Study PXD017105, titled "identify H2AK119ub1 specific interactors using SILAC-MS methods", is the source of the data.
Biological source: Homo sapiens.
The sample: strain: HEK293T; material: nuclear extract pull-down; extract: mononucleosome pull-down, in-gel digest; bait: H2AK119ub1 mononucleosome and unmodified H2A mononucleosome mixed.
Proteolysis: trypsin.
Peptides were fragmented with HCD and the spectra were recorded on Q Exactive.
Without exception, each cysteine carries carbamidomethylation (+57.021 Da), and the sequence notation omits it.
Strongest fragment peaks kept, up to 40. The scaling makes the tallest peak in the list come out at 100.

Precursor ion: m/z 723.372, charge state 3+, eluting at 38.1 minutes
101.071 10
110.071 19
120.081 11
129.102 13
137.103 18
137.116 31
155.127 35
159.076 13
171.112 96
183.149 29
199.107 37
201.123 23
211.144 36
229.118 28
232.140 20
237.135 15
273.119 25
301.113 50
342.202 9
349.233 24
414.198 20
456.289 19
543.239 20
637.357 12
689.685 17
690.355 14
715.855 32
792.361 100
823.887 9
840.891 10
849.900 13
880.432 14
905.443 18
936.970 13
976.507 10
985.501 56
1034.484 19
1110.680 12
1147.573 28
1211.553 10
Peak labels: y1 +K[Label:13C(6)15N(2)] (155.127); y4 +TTV (456.289); y11(2+) (715.855); y13(2+) +TD (823.887); y14(2+) +I (880.432); y15(2+) +L (936.970); y16(2+) +P (985.501); y17(3+) +P (689.685); b2 +TP (199.107); y1-H2O (137.116); a2 (171.112); internal-PPLITD (637.357); imm. H (110.071)
Leading candidate: TPPLITDYR[Label:13C(6)15N(4)]EYHTDTTVK[Label:13C(6)15N(2)] (90%)
Molecular formula: C84[13C]12H148N18[15N]6O32 | Monoisotopic mass: 2167.0916 Da | Explained intensity: 39% | Cleavages seen: 8 of 17 | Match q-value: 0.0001 | Observed mass: 2167.094 Da